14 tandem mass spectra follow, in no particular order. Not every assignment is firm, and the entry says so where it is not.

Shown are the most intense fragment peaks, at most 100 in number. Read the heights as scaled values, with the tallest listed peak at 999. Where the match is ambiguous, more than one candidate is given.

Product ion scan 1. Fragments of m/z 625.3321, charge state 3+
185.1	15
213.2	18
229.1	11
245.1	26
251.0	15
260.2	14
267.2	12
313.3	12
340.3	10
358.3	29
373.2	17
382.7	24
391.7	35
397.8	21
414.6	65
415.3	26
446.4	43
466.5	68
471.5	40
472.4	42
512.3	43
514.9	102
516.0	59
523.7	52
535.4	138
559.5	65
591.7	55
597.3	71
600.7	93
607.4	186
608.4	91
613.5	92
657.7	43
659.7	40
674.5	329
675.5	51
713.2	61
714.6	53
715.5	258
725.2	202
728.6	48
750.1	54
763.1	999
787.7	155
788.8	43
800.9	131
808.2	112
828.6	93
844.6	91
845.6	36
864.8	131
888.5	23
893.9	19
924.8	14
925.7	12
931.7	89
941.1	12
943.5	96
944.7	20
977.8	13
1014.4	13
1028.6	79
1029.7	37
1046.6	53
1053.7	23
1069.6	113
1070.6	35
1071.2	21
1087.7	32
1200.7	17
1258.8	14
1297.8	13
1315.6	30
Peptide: [+26.0157]-FAILDEIDSGLDIDALK 80%
Fragment ions: 674.5 y6, 715.5 b6, 787.7 y7, 535.4 b10-H2O++, 864.8 b16++, 1069.6 b10-H2O, 808.2 b15++, 514.9 y10-H2O++, 943.5 b8, 600.7 b11++, 828.6 b7, 844.6 y8, 931.7 y9, 1028.6 y10-H2O, 466.5 y9++, 559.5 y5, 750.1 y14-H2O++, 1046.6 y10, 675.5 y6 iso1, 788.8 y7 iso1, 446.4 y4, 472.4 b8++, 471.5 b4, 1029.7 y10-H2O iso1, 845.6 y8 iso1, 1070.6 b10-H2O iso1, 1087.7 b10, 1315.6 b12, 358.3 b3, 245.1 b2, 1200.7 b11

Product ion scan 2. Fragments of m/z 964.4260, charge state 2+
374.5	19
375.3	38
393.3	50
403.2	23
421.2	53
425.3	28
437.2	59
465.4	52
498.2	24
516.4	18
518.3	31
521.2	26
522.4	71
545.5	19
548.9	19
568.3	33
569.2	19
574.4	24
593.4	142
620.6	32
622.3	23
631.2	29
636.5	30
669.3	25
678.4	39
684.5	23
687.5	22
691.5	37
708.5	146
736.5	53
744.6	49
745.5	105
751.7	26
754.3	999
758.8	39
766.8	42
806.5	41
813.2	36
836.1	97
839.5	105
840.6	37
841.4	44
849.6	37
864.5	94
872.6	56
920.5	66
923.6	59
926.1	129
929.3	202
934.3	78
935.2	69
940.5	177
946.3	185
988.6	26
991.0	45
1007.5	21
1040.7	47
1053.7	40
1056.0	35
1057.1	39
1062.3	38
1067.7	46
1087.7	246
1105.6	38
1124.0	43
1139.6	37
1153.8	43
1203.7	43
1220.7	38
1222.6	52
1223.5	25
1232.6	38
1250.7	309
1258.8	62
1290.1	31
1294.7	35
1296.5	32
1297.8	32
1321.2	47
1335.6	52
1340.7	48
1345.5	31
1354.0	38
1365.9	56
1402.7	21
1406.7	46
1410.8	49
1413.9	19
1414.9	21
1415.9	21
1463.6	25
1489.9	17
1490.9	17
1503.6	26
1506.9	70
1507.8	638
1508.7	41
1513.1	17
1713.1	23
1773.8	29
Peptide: EAGYPC[+57.0215]YFTMDAGPNVK[+8.0142] 99%
Chemical formula: C79[13C]6H122N18[15N]2O27S2 | Order not fixed by the main ion series: E1-A2, P14-V16
Fragment ions: 754.3 y13++, 1507.8 y13, 1250.7 y11, 1087.7 y10, 940.5 y9, 708.5 y7, 593.4 y6, 839.5 y8, 745.5 y13-H2O++, 836.1 y14++, 864.5 y15++, 522.4 y5, 923.6 y9-NH3, 421.2 b4, 465.4 y4, 1335.6 b11, 393.3 a4, 1410.8 y12, 1406.7 b12, 841.4 b7, 1508.7 y13 iso1, 678.4 b6, 1220.7 b10, 1232.6 y11-H2O, 840.6 y8 iso1, 691.5 y7-NH3, 518.3 b5, 1773.8 b16, 988.6 b8, 1463.6 b13, 403.2 b4-H2O

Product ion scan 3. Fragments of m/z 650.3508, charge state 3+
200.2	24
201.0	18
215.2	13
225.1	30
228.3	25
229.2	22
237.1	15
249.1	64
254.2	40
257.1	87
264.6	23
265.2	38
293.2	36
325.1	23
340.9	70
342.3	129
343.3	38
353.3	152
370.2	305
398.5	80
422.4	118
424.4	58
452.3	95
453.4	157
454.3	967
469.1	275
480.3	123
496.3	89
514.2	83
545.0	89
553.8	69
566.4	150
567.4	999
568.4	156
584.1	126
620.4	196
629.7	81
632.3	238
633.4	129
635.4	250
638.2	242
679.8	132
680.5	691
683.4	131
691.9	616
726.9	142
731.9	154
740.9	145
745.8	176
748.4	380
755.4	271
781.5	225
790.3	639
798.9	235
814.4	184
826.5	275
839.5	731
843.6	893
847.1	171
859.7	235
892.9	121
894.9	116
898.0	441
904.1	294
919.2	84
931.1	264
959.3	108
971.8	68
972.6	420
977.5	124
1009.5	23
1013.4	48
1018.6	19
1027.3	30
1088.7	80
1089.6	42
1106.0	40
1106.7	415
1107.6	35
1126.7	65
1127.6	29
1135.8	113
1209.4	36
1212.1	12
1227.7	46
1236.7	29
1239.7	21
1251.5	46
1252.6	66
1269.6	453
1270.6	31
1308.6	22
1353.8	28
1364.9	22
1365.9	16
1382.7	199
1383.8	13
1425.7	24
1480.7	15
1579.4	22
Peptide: AANIVDETYEYILTVVK[+8.0142] 99%
Chemical formula: C83[13C]6H141N17[15N]2O29 | Order not fixed by the main ion series: D6-E7
Fragment ions: 567.4 y5, 454.3 y4, 843.6 y7, 839.5 b15-H2O++, 680.5 y6, 790.3 y13++, 691.9 b12++, 1269.6 b11, 898.0 b16++, 972.6 y8, 1106.7 b10, 748.4 b13++, 370.2 b4, 904.1 y15++, 826.5 y7-NH3, 635.4 b11++, 798.9 b14++, 781.5 y13-H2O++, 1382.7 b12, 814.4 b8, 847.1 y14++, 731.9 y12-H2O++, 353.3 y3, 566.4 b6-H2O, 740.9 y12++, 342.3 a4, 977.5 b9, 480.3 b9-H2O++, 422.4 y7++, 1135.8 y9, 452.3 b5-NH3, 545.0 b10-H2O++, 257.1 b3, 340.9 y6++, 553.8 b10++, 1252.6 b11-NH3, 1251.5 b11-H2O, 254.2 y2, 1107.6 b10 iso1, 1270.6 b11 iso1, 1236.7 y10, 1480.7 y12, 1383.8 b12 iso1

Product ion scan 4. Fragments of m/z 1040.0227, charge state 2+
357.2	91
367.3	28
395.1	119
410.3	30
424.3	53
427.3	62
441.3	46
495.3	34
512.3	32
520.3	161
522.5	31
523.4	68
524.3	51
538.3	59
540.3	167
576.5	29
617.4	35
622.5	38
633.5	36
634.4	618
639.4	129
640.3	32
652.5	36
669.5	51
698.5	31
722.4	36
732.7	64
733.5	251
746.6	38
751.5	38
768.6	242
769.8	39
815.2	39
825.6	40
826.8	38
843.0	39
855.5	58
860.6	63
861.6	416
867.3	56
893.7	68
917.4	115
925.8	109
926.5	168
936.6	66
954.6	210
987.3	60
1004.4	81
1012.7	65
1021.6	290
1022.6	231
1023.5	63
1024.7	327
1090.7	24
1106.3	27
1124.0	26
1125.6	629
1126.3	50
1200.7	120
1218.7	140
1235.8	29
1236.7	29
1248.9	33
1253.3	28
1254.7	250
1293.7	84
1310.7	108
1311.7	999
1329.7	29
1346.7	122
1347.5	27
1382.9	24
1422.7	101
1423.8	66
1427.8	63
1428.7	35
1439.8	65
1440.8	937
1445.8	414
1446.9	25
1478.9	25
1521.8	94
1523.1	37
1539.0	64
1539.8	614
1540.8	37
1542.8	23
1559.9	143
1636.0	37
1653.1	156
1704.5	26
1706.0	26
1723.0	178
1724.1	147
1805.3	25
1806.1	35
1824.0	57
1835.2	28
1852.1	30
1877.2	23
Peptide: VQQAIVEGETYQVNYTAR[+10.0083] 99%
Chemical formula: C84[13C]6H141N21[15N]4O31 | Order not fixed by the main ion series: V1-Q2, Q3-A4, A17-R18
Fragment ions: 1311.7 y11, 1440.8 y12, 1125.6 y9, 634.4 y5, 1539.8 y13, 861.6 y7, 1445.8 b13, 1024.7 y8, 733.5 y6, 1254.7 y10, 768.6 b7, 954.6 b9, 1723.0 b15, 926.5 y16++ or a9, 540.3 b5, 520.3 y4, 1653.1 y14, 1559.9 b14, 1218.7 b11, 639.4 b6, 1346.7 b12, 1200.7 b11-H2O, 1422.7 y12-H2O, 1521.8 y13-H2O, 357.2 y3, 1293.7 y11-H2O, 523.4 b5-NH3, 936.6 b9-H2O, 1427.8 b13-H2O, 427.3 b4, 1824.0 b16, 825.6 b8, 622.5 b6-NH3, 751.5 b7-NH3, 1540.8 y13 iso1, 1806.1 b16-H2O, 617.4 y5-NH3, 512.3 a5, 640.3 b6 iso1, 522.5 b5-H2O, 1852.1 y16, 410.3 b4-NH3, 1329.7 b12-NH3, 1446.9 b13 iso1, 1542.8 b14-NH3

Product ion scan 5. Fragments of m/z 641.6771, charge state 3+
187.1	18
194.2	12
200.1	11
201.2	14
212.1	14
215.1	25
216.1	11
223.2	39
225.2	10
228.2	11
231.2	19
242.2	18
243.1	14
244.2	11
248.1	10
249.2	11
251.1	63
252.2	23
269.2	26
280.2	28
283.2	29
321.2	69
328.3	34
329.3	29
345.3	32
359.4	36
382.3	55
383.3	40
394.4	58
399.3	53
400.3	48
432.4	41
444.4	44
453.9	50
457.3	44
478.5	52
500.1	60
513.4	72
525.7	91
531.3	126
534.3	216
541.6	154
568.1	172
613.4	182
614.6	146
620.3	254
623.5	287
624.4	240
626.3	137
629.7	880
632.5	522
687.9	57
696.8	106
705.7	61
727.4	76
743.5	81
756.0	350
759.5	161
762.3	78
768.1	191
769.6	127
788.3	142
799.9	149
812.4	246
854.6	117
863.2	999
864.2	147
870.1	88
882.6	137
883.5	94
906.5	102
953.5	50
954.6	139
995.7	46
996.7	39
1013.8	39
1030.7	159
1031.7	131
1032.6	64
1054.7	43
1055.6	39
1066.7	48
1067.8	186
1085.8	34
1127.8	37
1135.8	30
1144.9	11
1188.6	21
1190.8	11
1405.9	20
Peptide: LGK[+8.0142]PVITATQM[+15.9949]LDSMQR[+10.0083] 95%
Chemical formula: C68[13C]12H141N17[15N]6O26S2 | Order not fixed by the main ion series: L1-T7, T9-Q10, L12-D13, S14-Q16
Fragment ions: 568.1 y9++, 759.5 y6, 799.9 y14-H2O++, 788.3 b8, 531.3 y4, 696.8 b13++, 906.5 y7, 870.1 b16++, 513.4 y4-H2O, 453.9 y7++, 359.4 b7++

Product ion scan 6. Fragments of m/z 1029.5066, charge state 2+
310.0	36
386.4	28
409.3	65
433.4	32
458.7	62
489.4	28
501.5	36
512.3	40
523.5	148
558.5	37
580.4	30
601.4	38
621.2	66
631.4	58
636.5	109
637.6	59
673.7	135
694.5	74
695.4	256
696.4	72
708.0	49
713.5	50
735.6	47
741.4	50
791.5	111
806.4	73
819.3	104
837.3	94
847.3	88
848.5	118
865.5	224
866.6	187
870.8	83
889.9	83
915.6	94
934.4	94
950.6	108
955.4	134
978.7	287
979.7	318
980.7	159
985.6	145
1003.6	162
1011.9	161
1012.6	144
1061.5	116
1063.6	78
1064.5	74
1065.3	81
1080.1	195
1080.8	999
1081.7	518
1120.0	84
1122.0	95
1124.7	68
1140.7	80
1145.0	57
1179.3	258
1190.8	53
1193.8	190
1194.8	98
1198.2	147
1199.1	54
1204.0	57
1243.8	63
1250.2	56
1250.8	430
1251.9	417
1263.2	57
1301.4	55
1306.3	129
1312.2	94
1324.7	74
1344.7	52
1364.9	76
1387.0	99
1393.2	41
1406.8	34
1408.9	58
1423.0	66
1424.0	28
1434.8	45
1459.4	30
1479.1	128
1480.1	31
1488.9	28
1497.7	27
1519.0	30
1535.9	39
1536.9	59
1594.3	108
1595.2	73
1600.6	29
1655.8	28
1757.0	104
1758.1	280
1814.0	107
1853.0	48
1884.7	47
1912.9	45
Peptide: unidentified

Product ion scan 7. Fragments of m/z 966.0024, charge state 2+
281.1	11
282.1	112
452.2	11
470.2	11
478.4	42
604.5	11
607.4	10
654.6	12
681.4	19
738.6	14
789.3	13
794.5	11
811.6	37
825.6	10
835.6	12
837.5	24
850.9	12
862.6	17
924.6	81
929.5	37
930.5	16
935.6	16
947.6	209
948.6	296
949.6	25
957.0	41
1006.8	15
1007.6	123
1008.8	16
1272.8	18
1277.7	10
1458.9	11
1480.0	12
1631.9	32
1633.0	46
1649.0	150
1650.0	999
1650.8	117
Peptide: AVR[+10.0083]DVLNNDK[+8.0142]EVYDPR[+10.0083] 85%
Chemical formula: C63[13C]18H131N15[15N]10O28 | Order not fixed by the main ion series: A1-D9, K10-E11, V12-D14, P15-R16
Fragment ions: 1650.0 b14, 1007.6 b9, 1650.8 b14 iso1, 282.1 y2, 924.6 y7, 1633.0 b14-NH3, 957.0 p-H2O++, 1631.9 b14-H2O, 1272.8 b11, 1008.8 b9 iso1

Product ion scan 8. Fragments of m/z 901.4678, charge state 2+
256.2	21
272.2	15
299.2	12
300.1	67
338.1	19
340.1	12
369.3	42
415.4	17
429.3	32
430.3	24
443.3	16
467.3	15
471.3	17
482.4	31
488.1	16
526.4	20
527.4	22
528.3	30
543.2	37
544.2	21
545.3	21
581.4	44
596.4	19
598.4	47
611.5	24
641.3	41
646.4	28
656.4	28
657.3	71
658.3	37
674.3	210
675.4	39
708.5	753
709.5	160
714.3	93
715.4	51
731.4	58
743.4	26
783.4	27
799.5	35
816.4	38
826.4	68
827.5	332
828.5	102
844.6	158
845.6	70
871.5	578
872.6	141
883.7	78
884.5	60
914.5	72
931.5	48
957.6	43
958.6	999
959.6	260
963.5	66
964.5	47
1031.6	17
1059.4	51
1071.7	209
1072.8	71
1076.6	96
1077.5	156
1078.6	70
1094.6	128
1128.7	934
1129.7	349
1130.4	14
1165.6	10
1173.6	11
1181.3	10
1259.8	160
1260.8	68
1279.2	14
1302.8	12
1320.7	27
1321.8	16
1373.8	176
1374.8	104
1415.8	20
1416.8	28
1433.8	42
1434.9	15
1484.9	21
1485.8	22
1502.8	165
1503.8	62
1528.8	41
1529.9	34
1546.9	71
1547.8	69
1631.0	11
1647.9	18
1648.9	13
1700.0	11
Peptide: LWENMGLSYPELITK[+8.0142] 99%
Chemical formula: C77[13C]6H128N16[15N]2O24S | Order not fixed by the main ion series: L1-W2
Fragment ions: 958.6 y8, 1128.7 y10, 708.5 y6, 871.5 y7, 1129.7 y10 iso1, 827.5 b7-NH3, 959.6 y8 iso1, 674.3 b5, 1071.7 y9, 1373.8 y12, 1502.8 y13, 709.5 y6 iso1, 1259.8 y11, 844.6 b7, 1077.5 b9-NH3, 872.6 y7 iso1, 1094.6 b9, 1374.8 y12 iso1, 828.5 b7-NH3 iso1, 1076.6 b9-H2O, 714.3 b6-NH3, 914.5 b8-NH3, 657.3 b5-NH3, 1072.8 y9 iso1, 1546.9 b13, 1078.6 b9-NH3 iso1, 845.6 b7 iso1, 1547.8 b13 iso1, 1260.8 y11 iso1, 826.4 b7-H2O, 300.1 b2, 1503.8 y13 iso1, 731.4 b6, 715.4 b6-NH3 iso1, 931.5 b8, 369.3 y3, 1433.8 b12, 1528.8 b13-H2O, 675.4 b5 iso1, 658.3 b5-NH3 iso1, 543.2 b4, 429.3 b3, 482.4 y4, 646.4 a5, 656.4 b5-H2O, 1416.8 b12-NH3, 1320.7 b11, 611.5 y5, 1485.8 y13-NH3, 1484.9 y13-H2O, 256.2 y2, 1415.8 b12-H2O, 1647.9 b14, 1321.8 b11 iso1, 272.2 a2, 1434.9 b12 iso1, 1648.9 b14 iso1, 1173.6 b10-H2O

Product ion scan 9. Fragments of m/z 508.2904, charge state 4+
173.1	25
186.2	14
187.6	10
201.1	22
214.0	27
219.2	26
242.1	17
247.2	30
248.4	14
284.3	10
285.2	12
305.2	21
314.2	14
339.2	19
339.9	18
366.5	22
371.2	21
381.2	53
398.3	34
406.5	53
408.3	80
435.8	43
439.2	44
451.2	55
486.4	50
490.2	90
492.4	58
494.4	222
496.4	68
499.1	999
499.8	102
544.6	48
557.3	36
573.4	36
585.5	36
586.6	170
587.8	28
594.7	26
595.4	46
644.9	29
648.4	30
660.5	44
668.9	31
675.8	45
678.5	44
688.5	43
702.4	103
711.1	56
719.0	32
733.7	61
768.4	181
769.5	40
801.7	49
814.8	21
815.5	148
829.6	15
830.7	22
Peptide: R[+10.0083]VDIPSYSVK[+8.0142]PGQTISVR[+10.0083] 35%
Fragment ions: 494.4 b4, 586.6 y11-H2O++, 381.2 b3, 660.5 b6-H2O, 678.5 b6, 585.5 y5, 830.7 b15++, 371.2 y3

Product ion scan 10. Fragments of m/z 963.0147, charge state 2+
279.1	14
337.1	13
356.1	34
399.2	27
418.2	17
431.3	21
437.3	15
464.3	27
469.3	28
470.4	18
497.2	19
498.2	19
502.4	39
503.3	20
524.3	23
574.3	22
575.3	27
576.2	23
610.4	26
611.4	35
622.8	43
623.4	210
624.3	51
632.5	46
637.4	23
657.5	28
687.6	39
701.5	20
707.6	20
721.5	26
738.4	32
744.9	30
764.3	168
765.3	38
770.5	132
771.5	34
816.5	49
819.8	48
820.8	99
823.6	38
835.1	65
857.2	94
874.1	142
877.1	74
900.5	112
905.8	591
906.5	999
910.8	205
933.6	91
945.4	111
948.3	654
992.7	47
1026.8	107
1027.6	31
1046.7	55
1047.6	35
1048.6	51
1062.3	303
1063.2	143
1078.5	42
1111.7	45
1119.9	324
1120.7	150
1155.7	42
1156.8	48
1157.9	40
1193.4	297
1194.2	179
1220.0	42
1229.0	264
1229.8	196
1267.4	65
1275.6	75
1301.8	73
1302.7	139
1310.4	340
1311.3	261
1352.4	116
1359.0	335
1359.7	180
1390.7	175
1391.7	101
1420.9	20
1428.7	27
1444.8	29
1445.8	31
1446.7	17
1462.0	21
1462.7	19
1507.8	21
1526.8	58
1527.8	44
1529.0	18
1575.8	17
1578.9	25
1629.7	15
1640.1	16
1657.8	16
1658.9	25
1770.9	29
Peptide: TALLK[+8.0142]DNDIYFPEELK[+8.0142] 90%
Chemical formula: C76[13C]12H137N15[15N]4O28 | Order not fixed by the main ion series: T1-L4, N7-D8, P12-E14
Fragment ions: 623.4 y5, 1390.7 y11, 764.3 b7 or y12++, 1302.7 b11, 770.5 y6, 1391.7 y11 iso1, 933.6 y7, 1275.6 y10, 1526.8 y12, 1046.7 y8, 624.3 y5 iso1, 992.7 b9, 632.5 b6-H2O, 1527.8 y12 iso1, 1155.7 b10, 1047.6 y8 iso1, 771.5 y6 iso1, 1770.9 b15, 399.2 b4, 1657.8 b14

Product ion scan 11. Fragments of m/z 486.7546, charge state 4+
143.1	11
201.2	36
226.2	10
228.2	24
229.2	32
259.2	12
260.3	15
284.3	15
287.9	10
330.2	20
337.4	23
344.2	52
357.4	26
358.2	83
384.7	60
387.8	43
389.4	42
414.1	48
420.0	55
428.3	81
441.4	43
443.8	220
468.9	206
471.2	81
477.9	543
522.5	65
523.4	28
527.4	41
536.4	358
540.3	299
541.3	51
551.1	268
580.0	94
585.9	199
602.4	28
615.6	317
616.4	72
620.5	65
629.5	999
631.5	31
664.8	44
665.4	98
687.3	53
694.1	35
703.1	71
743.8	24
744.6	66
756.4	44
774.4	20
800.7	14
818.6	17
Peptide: [+57.0215]-LGVNVFSVSTDTHFVHK 70%
Fragment ions: 629.5 y11++, 536.4 y9++, 540.3 b5, 468.9 y12+++, 585.9 y10++, 580.0 b11-H2O++, 358.2 y9+++, 428.3 b8-H2O++, 703.1 y12++, 687.3 b6, 541.3 b5 iso1, 756.4 b7-H2O, 441.4 b4, 228.2 b2, 774.4 b7

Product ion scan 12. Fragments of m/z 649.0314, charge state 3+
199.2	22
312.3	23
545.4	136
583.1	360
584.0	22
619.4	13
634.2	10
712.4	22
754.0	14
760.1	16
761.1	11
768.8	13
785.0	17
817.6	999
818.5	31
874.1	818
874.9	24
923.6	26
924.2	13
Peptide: VVLPLEGLIDMDK[+8.0142]EISR[+10.0083] 90%
Chemical formula: C73[13C]12H147N15[15N]6O27S | Order not fixed by the main ion series: P4-L5, E6-R17
Fragment ions: 817.6 y14++, 874.1 y15++, 583.1 y15+++, 545.4 y14+++, 923.6 y16++, 312.3 b3, 712.4 y12++, 199.2 b2

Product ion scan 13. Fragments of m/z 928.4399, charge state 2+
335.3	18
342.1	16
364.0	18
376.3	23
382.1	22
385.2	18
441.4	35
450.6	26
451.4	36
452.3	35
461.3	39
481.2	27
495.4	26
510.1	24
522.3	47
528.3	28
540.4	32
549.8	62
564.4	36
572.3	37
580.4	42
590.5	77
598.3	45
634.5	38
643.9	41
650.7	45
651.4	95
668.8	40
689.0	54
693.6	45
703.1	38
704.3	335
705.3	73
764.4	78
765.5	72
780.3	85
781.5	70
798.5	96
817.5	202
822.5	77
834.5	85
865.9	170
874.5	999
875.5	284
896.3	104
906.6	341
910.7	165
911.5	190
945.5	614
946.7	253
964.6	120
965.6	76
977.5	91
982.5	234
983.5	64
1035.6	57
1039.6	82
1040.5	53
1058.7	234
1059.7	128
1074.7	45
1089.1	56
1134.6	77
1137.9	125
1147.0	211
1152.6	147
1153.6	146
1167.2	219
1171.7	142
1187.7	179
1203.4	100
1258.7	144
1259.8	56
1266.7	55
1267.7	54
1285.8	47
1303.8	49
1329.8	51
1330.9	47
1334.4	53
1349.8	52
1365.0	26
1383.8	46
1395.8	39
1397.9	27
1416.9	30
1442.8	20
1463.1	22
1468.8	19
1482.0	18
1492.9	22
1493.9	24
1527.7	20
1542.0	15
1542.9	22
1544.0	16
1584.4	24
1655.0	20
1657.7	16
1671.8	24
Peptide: ESFYAAEIAGLNEFER[+10.0083] 99%
Chemical formula: C77[13C]6H120N16[15N]4O28 | Order not fixed by the main ion series: E1-F3, F14-E15
Fragment ions: 874.5 y7, 945.5 y8, 704.3 y5, 875.5 y7 iso1, 946.7 y8 iso1, 982.5 b9, 1058.7 y9, 817.5 y6, 911.5 b8, 1187.7 y10, 1152.6 b11, 1258.7 y11, 1059.7 y9 iso1, 964.6 b9-H2O, 798.5 b7, 651.4 b6-H2O, 780.3 b7-H2O, 1039.6 b10, 1134.6 b11-H2O, 590.5 y4, 965.6 b9-H2O iso1, 705.3 y5 iso1, 983.5 b9 iso1, 1259.8 y11 iso1, 1266.7 b12, 1267.7 b12 iso1, 1040.5 b10 iso1, 1329.8 y12, 1330.9 y12 iso1, 598.3 b5, 580.4 b5-H2O, 461.3 y3, 1395.8 b13, 572.3 y4-H2O, 1493.9 y13 iso1, 1671.8 b15, 1492.9 y13

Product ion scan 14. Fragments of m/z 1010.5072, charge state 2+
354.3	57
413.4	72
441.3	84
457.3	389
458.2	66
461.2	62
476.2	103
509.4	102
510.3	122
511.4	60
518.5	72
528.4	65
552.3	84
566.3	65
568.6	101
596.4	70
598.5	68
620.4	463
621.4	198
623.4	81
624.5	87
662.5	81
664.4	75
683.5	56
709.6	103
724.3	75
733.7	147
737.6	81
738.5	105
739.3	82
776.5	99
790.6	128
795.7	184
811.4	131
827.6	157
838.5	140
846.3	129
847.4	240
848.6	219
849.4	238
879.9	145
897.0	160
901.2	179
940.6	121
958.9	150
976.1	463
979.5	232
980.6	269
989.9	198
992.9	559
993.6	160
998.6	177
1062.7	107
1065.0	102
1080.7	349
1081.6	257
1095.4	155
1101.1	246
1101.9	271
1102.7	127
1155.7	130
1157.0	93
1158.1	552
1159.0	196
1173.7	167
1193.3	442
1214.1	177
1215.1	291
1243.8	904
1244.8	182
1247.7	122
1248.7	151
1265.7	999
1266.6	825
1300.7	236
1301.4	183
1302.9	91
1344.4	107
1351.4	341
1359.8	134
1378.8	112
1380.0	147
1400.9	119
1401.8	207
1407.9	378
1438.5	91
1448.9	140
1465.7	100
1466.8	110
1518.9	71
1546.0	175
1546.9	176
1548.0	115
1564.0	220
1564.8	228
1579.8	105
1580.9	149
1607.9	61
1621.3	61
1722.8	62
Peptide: DIVINSIGQTMDLYGTNR[+10.0083] 99%
Chemical formula: C79[13C]6H140N20[15N]4O30S | Order not fixed by the main ion series: D1-I4, G8-Q9, M11-L13, G15-R18
Fragment ions: 1265.7 y11, 1266.6 y11 iso1, 620.4 y5, 457.3 y4, 1080.7 y9, 1081.6 y9 iso1, 979.5 y8, 1564.8 b14 iso1, 1564.0 b14, 621.4 y5 iso1, 1546.0 b14-H2O, 733.7 y13++ or y6, 1155.7 b11-NH3, 790.6 y14++, 940.6 b9, 1400.9 b13, 1378.8 y12, 1466.8 y13 iso1, 1579.8 y14, 738.5 b7-NH3, 1465.7 y13, 624.5 b6-H2O or y11-H2O++, 441.3 b4, 737.6 b7-H2O, 413.4 a4, 458.2 y4 iso1

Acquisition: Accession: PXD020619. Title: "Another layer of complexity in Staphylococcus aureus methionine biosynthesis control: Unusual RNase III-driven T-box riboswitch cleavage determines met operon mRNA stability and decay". Species sampled: Staphylococcus aureus subsp. aureus str. Newman. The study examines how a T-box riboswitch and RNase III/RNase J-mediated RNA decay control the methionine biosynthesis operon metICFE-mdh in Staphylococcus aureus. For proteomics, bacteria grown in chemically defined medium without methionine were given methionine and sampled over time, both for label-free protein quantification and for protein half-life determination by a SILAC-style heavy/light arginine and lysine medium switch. Proteolysis: trypsin. MS2 resolution: low (0.5 m/z tolerance).